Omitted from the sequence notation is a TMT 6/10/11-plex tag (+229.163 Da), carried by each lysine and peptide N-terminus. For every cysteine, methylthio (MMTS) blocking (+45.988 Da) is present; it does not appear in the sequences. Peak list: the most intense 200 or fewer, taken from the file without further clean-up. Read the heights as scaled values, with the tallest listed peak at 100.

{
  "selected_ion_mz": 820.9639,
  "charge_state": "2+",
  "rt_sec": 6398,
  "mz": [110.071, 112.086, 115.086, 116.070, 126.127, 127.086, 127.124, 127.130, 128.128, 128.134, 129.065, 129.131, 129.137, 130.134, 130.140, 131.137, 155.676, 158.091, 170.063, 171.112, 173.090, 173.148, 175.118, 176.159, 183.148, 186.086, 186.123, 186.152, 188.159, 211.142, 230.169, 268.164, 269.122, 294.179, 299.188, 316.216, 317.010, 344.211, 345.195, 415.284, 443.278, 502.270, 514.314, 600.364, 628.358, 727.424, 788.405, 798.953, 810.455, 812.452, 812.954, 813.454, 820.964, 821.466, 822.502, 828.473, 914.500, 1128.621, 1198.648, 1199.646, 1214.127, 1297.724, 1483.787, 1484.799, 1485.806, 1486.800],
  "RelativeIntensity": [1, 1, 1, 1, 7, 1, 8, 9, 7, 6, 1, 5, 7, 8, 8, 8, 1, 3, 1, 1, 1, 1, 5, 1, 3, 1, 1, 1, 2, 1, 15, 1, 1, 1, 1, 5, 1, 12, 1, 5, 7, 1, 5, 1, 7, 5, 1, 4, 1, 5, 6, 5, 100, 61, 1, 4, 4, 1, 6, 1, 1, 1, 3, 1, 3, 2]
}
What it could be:
  NVANVTPLTAQQR [confident]
Mods: only the fixed ones
Chemical formula: C67[13C]4H122N21[15N]O22
Calculated mass: 1639.9209 Da
Precursor error: -4.6 ppm
Source protein: Myb-binding protein 1A (Mybbp1a, O35821)
Residues: 556-568
Organism: Rattus norvegicus
Neutral mass: 1639.913 Da
Peaks accounted for:
112.086 → imm(R-NH3)
126.127 → tag reporter
127.124 → tag reporter
127.130 → tag reporter
128.128 → tag reporter
128.134 → tag reporter
129.131 → tag reporter
129.137 → tag reporter
130.134 → tag reporter
130.140 → tag reporter
131.137 → tag reporter
158.091 → y1-NH3
171.112 → int(VA)
173.090 → int(TA)
175.118 → y1
183.148 → int(PL-CO)
186.086 → int(AN)
211.142 → int(PL)
230.169 → whole tag
316.216 → a1
344.211 → b1
415.284 → a2
443.278 → b2
502.270 → y4
514.314 → b3
600.364 → a4
628.358 → b4
727.424 → b5
810.455 → b6-H2O
812.452 → precursor-NH3^2+
812.954 → precursor-NH3^2+ 13C
813.454 → precursor-NH3^2+ 13C2
820.964 → precursor^2+
821.466 → precursor^2+ 13C
828.473 → b6
914.500 → y8
1198.648 → y11
1199.646 → y11 13C
1297.724 → y12

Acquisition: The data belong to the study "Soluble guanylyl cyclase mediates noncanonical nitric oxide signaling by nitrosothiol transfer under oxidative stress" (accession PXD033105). The study's record names Mus musculus and Rattus norvegicus. Proteolytic enzyme: trypsin. Mass spectrometer: Q Exactive HF.